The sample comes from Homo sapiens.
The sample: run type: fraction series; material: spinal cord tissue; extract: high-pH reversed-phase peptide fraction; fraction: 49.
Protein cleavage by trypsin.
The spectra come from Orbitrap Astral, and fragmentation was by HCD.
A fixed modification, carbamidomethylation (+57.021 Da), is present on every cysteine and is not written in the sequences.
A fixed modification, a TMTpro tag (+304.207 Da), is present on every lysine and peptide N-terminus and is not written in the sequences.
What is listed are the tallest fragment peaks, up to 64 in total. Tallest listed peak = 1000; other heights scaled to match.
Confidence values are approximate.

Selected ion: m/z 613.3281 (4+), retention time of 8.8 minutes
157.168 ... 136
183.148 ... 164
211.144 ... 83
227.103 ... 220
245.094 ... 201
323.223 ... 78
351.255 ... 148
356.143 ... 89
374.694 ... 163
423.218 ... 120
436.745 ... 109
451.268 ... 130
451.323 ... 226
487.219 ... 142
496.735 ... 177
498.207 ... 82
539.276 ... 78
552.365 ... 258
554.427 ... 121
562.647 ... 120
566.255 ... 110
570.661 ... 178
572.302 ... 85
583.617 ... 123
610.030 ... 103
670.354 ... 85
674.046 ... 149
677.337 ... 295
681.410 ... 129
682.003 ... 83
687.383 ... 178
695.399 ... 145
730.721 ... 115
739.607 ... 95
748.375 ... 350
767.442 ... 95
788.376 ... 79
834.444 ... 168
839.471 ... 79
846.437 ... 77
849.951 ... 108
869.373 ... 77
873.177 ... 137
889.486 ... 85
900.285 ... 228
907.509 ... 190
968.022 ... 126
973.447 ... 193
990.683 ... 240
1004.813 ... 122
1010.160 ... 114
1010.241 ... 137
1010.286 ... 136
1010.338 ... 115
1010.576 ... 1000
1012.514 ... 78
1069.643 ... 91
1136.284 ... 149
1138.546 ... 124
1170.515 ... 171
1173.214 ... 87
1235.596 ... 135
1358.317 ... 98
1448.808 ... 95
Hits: {"QEDAPM[Oxidation]IEPLVPEETK": "90%"}
Elemental formula: C95[13C]14H178N20[15N]4O36S; Calculated monoisotopic mass: 2449.2907 Da; Precursor error: -3.0 ppm; Bond coverage: 6 of 15; Protein match: Band 4.1-like protein 3 (EPB41L3, Q9Y2J2); Location: 770-785; Species: Homo sapiens
Marked peaks: {"451.323": "y(1)", "552.365": "y(2)", "677.337": "b(3)", "681.410": "y(3)", "748.375": "b(4)", "889.486": "y(5)-H2O", "907.509": "y(5)"}